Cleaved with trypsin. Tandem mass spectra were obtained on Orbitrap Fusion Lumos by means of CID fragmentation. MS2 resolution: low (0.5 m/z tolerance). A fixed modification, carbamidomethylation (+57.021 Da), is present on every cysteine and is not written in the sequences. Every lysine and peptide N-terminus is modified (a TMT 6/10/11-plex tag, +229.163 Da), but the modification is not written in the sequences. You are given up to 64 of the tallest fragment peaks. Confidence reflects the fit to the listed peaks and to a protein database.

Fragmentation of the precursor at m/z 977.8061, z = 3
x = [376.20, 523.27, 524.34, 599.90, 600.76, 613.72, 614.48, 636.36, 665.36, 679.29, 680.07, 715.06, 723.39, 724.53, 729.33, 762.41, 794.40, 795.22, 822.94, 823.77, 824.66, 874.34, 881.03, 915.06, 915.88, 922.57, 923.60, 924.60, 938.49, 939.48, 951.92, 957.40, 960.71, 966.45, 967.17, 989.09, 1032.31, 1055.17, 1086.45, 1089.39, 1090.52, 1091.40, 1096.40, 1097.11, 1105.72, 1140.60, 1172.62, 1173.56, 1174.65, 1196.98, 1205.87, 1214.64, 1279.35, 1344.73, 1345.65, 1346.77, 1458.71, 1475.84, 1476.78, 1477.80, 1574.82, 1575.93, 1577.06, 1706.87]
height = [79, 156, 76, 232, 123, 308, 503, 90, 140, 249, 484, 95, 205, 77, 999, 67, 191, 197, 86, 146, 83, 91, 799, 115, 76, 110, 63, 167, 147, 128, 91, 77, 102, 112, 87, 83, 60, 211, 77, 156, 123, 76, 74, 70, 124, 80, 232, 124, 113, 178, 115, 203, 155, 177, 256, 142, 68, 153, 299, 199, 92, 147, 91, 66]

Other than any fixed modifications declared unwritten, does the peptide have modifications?
Negative.

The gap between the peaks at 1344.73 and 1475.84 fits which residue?
The spacing comes out at 131.11. That corresponds to methionine (M), residue mass 131.04.

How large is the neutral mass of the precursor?
First m/z − 1.00728, then × 3: 2930.396 Da.

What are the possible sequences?
CCPNLTGGHMVMGDSFNTSLFK, probability 0.99

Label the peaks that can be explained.
m/z 729.33: b_11^2
m/z 613.72: b_9^2
m/z 679.29: b_10^2
m/z 1172.62: y_8
m/z 723.39: y_4
m/z 794.40: b_12^2
m/z 1344.73: y_10
m/z 1089.39: b_8
m/z 523.27: y_2
m/z 1475.84: y_11
m/z 938.49: y_6
m/z 1173.56: y_8 iso1
m/z 1090.52: b_8 iso1
m/z 915.06: b_15-H2O^2
m/z 1574.82: y_12
m/z 874.34: b_5
m/z 636.36: y_3
m/z 822.94: b_13^2
m/z 376.20: y_1
m/z 724.53: y_4 iso1
m/z 957.40: b_6-H2O
m/z 1086.45: y_18^2
m/z 1458.71: y_11-NH3
m/z 762.41: y_19^3
m/z 1032.31: b_7